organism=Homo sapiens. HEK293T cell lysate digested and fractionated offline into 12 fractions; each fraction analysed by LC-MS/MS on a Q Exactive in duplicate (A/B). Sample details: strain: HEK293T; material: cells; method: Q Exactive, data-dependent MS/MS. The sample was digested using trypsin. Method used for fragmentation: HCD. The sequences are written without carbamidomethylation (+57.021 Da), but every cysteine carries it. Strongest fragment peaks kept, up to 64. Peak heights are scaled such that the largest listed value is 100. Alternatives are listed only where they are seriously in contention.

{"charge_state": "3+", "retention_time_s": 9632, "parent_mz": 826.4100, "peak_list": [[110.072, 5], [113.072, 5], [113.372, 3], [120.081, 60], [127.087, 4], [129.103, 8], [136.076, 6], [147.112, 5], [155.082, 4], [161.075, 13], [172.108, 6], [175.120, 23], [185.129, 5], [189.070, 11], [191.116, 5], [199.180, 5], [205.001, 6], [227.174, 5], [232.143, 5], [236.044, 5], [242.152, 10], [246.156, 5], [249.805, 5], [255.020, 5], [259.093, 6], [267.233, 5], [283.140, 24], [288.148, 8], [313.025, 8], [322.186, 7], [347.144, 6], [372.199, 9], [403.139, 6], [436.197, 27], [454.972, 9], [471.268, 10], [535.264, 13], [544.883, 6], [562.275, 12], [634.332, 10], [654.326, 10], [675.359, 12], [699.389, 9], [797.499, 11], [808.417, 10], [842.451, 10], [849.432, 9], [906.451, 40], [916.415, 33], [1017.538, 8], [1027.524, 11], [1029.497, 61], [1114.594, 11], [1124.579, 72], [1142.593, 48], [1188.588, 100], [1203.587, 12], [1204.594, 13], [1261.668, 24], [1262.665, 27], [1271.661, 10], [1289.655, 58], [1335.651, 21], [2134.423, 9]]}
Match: RMPGQCSVLLFPGQGSQVVGM(+15.99)GR (99%)
PTMs: oxidation on M21; Precursor mass error: -2.2 ppm; Matched intensity: 67%; Bond coverage: 12 of 22; Precursor neutral mass: 2476.208 Da; Order not shown by the fragments: R1-M2, P3-V8, P12-Q14, S16-Q17, G20-M21
Fragment annotation:
175.120,y1
232.143,y2
436.197,y4
535.264,y5
634.332,y6
849.432,y8
906.451,y9
1188.588,y12
1335.651,y13
288.148,b2
916.415,b8
1029.497,b9
1142.593,b10
1289.655,b11
372.199,y4-CH4SO
471.268,y5-CH4SO
842.451,y9-CH4SO
1027.524,y11-CH4SO
1124.579,b10-H2O
1271.661,b11-H2O
1114.594,a10
127.087,int PG-CO
155.082,int PG
283.140,int PGQ
120.081,Imm-F